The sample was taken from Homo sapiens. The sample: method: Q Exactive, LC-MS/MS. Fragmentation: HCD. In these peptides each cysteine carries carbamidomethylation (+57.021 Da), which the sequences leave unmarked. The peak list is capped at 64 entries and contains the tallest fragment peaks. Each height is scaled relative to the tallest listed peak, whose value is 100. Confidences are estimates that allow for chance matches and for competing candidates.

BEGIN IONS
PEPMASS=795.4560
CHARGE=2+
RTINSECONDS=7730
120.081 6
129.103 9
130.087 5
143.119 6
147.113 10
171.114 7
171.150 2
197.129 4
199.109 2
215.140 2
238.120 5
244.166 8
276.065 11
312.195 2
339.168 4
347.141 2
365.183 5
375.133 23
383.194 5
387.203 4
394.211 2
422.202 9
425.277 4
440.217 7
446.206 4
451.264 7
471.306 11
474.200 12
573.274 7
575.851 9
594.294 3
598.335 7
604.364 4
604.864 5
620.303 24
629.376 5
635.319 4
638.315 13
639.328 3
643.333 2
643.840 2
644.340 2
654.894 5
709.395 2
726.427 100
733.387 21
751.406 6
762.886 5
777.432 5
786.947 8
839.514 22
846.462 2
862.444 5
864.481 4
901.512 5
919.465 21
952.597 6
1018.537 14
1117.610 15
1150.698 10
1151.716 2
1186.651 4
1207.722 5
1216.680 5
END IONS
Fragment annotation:
129.103 → y(1)-H2O
130.087 → y(1)-NH3
143.119 → int(GL-CO)
147.113 → y(1)
171.114 → int(GL)
197.129 → int(LT-H2O)
199.109 → int(PT)
215.140 → int(LT)
312.195 → int(PTL)
365.183 → b(4)-H2O
383.194 → b(4)
422.202 → b(5)-H2O
425.277 → int(PTLL)
440.217 → b(5)
471.306 → y(4)
575.851 → y(11) 2+
604.364 → y(12) 2+
604.864 → y(12) 2+ isotope
620.303 → b(7)-H2O
629.376 → y(6)
638.315 → b(7)
654.894 → y(13) 2+
709.395 → y(7)-NH3
726.427 → y(7)
733.387 → b(8)-H2O
751.406 → b(8)
786.947 → prec-NH3 2+
839.514 → y(8)
864.481 → b(9)
952.597 → y(9)
1150.698 → y(11)
1207.722 → y(12)
1216.680 → b(13)
Possible identities:
- (pyro)-QGLTGPTLLPGTPARK	99%
PTMs: cyclisation to pyroglutamate on the N-terminus
Molecular formula: C71H120N20O21
Calculated mass: 1588.8937 Da
Source protein: Peroxisomal bifunctional enzyme (EHHADH, Q08426)
Protein positions: 537-552
Taxon: Homo sapiens
Order not shown by the fragments: Q1-L3, P6-T7, G11-T12, A14-R15